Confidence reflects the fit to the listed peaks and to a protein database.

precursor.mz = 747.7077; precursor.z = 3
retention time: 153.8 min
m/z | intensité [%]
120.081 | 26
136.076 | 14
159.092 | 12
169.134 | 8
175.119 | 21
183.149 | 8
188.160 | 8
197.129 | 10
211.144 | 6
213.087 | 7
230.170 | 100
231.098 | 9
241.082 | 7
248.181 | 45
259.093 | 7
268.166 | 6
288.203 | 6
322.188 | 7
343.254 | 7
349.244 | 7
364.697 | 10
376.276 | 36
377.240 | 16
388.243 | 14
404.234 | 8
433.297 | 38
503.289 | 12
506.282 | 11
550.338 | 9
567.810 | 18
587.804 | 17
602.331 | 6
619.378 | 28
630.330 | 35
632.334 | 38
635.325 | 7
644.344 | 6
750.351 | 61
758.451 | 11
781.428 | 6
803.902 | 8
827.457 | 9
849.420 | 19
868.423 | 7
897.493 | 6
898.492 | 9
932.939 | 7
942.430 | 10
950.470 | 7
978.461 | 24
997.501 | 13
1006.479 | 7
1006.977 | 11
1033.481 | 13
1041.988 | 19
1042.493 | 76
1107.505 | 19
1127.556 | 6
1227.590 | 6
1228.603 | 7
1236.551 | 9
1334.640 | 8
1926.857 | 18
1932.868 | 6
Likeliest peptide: [TMT6plex]-FEEDVEEETERWGK[TMT6plex]
Assignment confidence: 0.99
Modifications: a TMT 6/10/11-plex tag on the N-terminus and a TMT 6/10/11-plex tag on K14
Elemental formula: C93[13C]8H151N21[15N]2O34
Mass error: +0.4 ppm
Matched intensity: 55%
Backbone bonds with an ion: 12 of 13
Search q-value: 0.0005
Neutral mass: 2240.101 Da
Residues the ladder does not order: T9-E10
Peak identities:
- 230.170: tag ion
- 750.351: b4+
- 632.334: y8++
- 433.297: y2+
- 376.276: y1+
- 619.378: y3+
- 120.081: imm. F
- 978.461: b6+
- 849.420: b5+
- 1107.505: b7+
- 567.810: y7++
- 377.240: b1+
- 388.243: y4++
- 503.289: y6++
- 159.092: imm. W
- 506.282: b2+
- 758.451: y4-NH3+
- 231.098: ET internal
- 1236.551: b8+
- 803.902: y11++
- 932.939: y13++
- 213.087: ET-H2O internal
- 259.093: EE internal
- 349.244: a1+
- 635.325: b3+
- 950.470: a6+
- 241.082: EE-H2O internal
- 868.423: y12++

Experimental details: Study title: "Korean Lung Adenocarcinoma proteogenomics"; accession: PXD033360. Source organism: Homo sapiens. Sample conditions: material: lung tissue; clinical group: never-smoker lung adenocarcinoma without EGFR or ALK alteration; extract: tryptic peptides, high-pH reversed-phase fraction, global proteome; fraction: 11. Enzyme used for proteolysis: trypsin. Instrument: Q Exactive, HCD.